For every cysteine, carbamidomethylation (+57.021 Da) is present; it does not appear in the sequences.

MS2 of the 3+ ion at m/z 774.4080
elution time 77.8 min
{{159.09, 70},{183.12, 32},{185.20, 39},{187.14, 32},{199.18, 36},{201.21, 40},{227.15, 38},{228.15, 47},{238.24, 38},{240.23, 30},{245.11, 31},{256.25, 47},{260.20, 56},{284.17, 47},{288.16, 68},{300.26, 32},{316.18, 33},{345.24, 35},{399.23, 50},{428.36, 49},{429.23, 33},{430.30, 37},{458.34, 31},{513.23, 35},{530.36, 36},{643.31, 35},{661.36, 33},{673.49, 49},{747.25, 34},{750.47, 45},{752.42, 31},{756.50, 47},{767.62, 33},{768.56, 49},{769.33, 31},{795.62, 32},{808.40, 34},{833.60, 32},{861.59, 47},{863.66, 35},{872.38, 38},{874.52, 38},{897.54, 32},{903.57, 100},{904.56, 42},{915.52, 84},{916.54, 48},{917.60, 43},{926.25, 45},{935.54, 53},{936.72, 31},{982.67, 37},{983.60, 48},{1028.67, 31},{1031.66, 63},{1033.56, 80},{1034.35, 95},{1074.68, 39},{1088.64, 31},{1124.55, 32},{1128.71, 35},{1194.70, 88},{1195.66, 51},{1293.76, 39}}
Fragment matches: 903.57 y7, 1194.70 y9, 915.52 b8, 1033.56 y17(2+), 159.09 imm(W), 1031.66 y8, 260.20 y2, 1195.66 y9 M+1, 673.49 y5, 768.56 parent-18(3+), 428.36 y3-18, 916.54 b8 M+1, 256.25 b2, 861.59 y14(2+), 228.15 a2, 904.56 y7 M+1, 1293.76 y10, 238.24 b2-18, 767.62 b13(2+), 897.54 b8-18, 458.34 b8(2+), 1028.67 b9
Peptide: (fo)-KVTDQISDIVYKDDLNWLK
Assignment confidence: 75%
Close rivals: K(fo)VTDQISDIVYKDDLNWLK - 10%
Positional isomers that this scan does not fully resolve.

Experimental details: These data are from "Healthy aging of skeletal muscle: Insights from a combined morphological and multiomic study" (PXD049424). Taxonomy: Homo sapiens. Experimental condition: material: skeletal muscle biopsy; clinical group: healthy (no neuromuscular disorder); extract: whole tissue protein lysate, tryptic digest. The protein sample was treated with trypsin for digestion. Note that the data were acquired on Orbitrap Fusion Lumos with HCD fragmentation. Fragment m/z values are accurate only to about 0.5.